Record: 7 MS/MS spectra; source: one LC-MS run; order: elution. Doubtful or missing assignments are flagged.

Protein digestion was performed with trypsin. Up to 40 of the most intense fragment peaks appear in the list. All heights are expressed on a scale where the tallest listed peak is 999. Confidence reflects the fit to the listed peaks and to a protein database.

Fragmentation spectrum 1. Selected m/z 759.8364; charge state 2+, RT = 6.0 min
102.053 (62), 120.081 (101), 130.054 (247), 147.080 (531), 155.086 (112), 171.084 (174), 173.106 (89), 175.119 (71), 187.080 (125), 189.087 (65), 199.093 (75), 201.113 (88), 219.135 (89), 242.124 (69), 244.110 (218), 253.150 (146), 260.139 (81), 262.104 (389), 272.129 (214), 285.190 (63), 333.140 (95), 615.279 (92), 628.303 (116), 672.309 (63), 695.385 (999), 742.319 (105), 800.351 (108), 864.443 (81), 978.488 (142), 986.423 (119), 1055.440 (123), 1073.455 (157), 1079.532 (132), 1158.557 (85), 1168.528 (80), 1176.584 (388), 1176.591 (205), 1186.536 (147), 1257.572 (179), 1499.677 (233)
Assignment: GKDNAEGQGESLADQ
Conf.: very likely, 90%
Matched intensity: 22%
Specificity: one end was not made by the enzyme
Residues whose order the peaks leave open: G1-E6, G7-Q8, G9-E10, D14-Q15
Identified fragments: 262.104 -> y2; 333.140 -> y3; 615.279 -> b6; 800.351 -> b8; 986.423 -> b10; 1055.440 -> b11-H2O; 1073.455 -> b11; 1168.528 -> b12-H2O; 1186.536 -> b12; 1257.572 -> b13

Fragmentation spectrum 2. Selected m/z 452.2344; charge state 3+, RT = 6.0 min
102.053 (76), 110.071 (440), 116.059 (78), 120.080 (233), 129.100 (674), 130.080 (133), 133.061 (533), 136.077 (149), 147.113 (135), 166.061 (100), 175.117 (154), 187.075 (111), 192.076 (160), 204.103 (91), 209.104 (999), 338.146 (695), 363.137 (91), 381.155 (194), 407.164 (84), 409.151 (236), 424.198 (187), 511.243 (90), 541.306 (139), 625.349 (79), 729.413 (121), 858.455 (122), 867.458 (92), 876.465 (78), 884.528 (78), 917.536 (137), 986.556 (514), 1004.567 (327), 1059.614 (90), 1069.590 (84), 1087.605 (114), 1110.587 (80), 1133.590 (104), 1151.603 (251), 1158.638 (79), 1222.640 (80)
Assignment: KHDRPGLLSM[+15.9949]AN
Conf.: likely, 70%
Identified fragments: 110.071 -> Imm-H; 133.061 -> y1; 187.075 -> y2-NH3; 917.536 -> b8; 986.556 -> b9-H2O; 1004.567 -> b9; 1087.605 -> b10-CH4SO; 1133.590 -> b10-H2O; 1151.603 -> b10; 1158.638 -> b11-CH4SO; 1222.640 -> b11

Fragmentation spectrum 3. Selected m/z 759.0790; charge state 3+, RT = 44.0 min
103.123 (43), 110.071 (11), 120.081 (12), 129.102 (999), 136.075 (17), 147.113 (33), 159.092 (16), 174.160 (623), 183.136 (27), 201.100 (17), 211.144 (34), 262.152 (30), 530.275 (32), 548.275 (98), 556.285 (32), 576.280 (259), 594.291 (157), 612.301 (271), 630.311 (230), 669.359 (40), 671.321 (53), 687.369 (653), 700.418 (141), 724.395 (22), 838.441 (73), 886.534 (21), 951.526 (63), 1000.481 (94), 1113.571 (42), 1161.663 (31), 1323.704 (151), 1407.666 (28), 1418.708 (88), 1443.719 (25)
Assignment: KDGGLGPVNIPLIADTNHSLSR with an M+1 precursor
Conf.: very likely, 90%
Matched intensity: 14%
Residues whose order the peaks leave open: K1-V8, P11-L12, A14-L20, S21-R22
Identified fragments: 110.071 -> Imm-H; 262.152 -> y2; 548.275 -> y10-H2O++; 724.395 -> b8; 838.441 -> b9; 951.526 -> b10; 1000.481 -> y9; 1113.571 -> y10; 1161.663 -> b12; 1323.704 -> y12

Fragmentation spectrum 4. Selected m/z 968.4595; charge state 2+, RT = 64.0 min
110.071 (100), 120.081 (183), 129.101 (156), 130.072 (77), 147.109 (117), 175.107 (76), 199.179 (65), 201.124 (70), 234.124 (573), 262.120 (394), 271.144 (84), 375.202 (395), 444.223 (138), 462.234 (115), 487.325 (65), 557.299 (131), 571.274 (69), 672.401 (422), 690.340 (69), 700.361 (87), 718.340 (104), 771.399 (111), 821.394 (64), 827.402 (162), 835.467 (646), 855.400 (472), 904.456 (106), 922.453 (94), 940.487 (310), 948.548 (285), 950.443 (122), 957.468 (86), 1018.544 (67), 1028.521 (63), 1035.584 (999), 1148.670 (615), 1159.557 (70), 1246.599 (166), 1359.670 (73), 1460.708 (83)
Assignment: DGSGSATLSMAWAGYSFVK with an M+1 precursor
Conf.: very likely, 90%
Matched intensity: 16%
Residues whose order the peaks leave open: D1-A6, G14-V18
Identified fragments: 120.081 -> Imm-F; 129.101 -> y1-H2O; 147.109 -> y1; 571.274 -> y10-H2O++; 700.361 -> y6; 771.399 -> y7; 957.468 -> y8; 1028.521 -> y9; 1159.557 -> y10; 1246.599 -> y11; 1359.670 -> y12; 1460.708 -> y13

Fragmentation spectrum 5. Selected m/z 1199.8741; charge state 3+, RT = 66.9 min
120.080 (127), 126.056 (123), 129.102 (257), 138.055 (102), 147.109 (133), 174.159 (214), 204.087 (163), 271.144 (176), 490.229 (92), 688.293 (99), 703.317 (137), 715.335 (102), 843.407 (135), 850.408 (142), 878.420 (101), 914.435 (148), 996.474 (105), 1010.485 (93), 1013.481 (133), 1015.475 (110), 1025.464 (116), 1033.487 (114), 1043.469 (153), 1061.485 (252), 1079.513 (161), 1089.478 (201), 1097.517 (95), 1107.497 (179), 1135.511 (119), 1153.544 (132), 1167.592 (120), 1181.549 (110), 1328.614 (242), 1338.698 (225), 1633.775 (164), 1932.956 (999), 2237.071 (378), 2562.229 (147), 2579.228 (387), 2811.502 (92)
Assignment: DALNSAMAEEM[+15.9949]DRDDDVFIIGEEVAQYNGAYK with an M+2 precursor
Conf.: toss-up, 40%
Competing matches: DALNSAM[+15.9949]AEEMDRDDDVFIIGEEVAQYNGAYK with an M+2 precursor (long shot, 15%)
Too few site-determining ions to place the modification firmly.
Identified fragments, taking the likeliest candidate: 120.080 -> Imm-F; 129.102 -> y1-H2O; 703.317 -> b7; 715.335 -> y6; 843.407 -> y7; 914.435 -> y8; 996.474 -> y9-NH3; 1328.614 -> y12

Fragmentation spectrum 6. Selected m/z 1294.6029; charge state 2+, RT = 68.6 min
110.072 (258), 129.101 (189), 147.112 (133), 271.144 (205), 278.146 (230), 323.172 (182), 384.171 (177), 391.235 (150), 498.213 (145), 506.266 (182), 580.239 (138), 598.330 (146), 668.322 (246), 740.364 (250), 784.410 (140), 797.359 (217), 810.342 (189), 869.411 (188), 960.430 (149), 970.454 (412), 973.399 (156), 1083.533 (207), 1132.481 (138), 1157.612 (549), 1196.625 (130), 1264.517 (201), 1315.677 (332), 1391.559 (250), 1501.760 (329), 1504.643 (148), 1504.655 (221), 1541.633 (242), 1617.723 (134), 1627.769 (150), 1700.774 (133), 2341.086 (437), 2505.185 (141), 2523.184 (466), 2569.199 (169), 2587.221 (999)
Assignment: M[+15.9949]VHNGIEYGDMQLITEAYDIMK with an M+1 precursor
Conf.: very likely, 90%
Competing matches: MVH[+15.9949]NGIEYGDMQLITEAYDIMK with an M+1 precursor (long shot, 5%)
Too few site-determining ions to place the modification firmly.
Matched intensity: 48%
Residues whose order the peaks leave open: M1-V2, G5-I6, G9-D10, M11-Q12, A17-Y18, I20-M21
Identified fragments, taking the likeliest candidate: 110.072 -> Imm-H; 129.101 -> y1-H2O; 147.112 -> y1; 384.171 -> b3; 391.235 -> y3; 498.213 -> b4; 506.266 -> y4; 668.322 -> b6; 740.364 -> y6; 797.359 -> b7; 869.411 -> y7; 960.430 -> b8; 970.454 -> y8; 1083.533 -> y9; 1132.481 -> b10; 1196.625 -> y10; 1391.559 -> b12; 1504.655 -> b13; 1617.723 -> b14; 1627.769 -> y14; 1700.774 -> b15-H2O; 2341.086 -> y20

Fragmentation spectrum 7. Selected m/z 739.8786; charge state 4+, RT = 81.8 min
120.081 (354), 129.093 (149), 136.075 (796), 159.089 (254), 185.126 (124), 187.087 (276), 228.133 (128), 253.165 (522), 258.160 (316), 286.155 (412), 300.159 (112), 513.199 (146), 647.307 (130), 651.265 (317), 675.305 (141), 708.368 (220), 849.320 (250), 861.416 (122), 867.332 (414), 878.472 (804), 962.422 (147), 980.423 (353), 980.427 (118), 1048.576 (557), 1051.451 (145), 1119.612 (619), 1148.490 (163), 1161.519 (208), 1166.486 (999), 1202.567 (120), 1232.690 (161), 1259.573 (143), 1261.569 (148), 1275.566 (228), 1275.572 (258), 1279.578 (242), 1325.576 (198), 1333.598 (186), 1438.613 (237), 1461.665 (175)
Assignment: VWLSFTHDTDMINYLAGIGLFDNGKK with an M+1 precursor
Conf.: very likely, 85%
Matched intensity: 40%
Residues whose order the peaks leave open: V1-W2, L3-M11, I12-Y14, G17-I18, G19-L20, F21-K26
Identified fragments: 120.081 -> Imm-F; 136.075 -> Imm-Y; 228.133 -> GIG internal; 258.160 -> a2; 286.155 -> b2; 708.368 -> y6; 878.472 -> y8; 1048.576 -> y10; 1119.612 -> y11; 1232.690 -> y12; 1333.598 -> b11